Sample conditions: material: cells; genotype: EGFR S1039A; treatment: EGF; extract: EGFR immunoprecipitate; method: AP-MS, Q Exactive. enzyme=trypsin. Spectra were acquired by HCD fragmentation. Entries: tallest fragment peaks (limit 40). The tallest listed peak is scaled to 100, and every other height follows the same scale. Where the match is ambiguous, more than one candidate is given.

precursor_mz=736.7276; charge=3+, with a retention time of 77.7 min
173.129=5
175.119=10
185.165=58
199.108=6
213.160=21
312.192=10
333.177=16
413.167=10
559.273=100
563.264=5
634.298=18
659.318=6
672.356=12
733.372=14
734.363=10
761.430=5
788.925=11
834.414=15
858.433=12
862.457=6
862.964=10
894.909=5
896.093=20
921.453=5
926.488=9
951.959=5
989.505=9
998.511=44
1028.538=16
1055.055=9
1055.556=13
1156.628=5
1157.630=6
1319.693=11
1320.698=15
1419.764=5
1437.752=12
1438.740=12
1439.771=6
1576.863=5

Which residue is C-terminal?
K = lysine.

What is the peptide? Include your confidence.
VLGSGAFGTVYKGLWIPEGEK
P(correct): 0.99

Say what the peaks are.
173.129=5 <unknown>
175.119=10 <unknown>
185.165=58 <a2>
199.108=6 <unknown>
213.160=21 <b2>
312.192=10 <unknown>
333.177=16 <y3>
413.167=10 <internal PEGE>
559.273=100 <y5>
563.264=5 <unknown>
634.298=18 <unknown>
659.318=6 <unknown>
672.356=12 <y6>
733.372=14 <unknown>
734.363=10 <unknown>
761.430=5 <unknown>
788.925=11 <y14^2>
834.414=15 <unknown>
858.433=12 <y7>
862.457=6 <y15^2>
862.964=10 <y15^2 iso1>
894.909=5 <unknown>
896.093=20 <unknown>
921.453=5 <unknown>
926.488=9 <y17^2>
951.959=5 <unknown>
989.505=9 <y19-18^2>
998.511=44 <y19^2>
1028.538=16 <y9>
1055.055=9 <y20^2>
1055.556=13 <y20^2 iso1>
1156.628=5 <y10>
1157.630=6 <y10 iso1>
1319.693=11 <y11>
1320.698=15 <y11 iso1>
1419.764=5 <unknown>
1437.752=12 <unknown>
1438.740=12 <unknown>
1439.771=6 <unknown>
1576.863=5 <unknown>

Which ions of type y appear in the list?
y3, y5, y6, y7, y9, y10, y11, y14, y15, y17, y19 and y20.

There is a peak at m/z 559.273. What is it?
You are looking at y5 at m/z 559.273, which corresponds to the last 5 residues (PEGEK), charge 1+.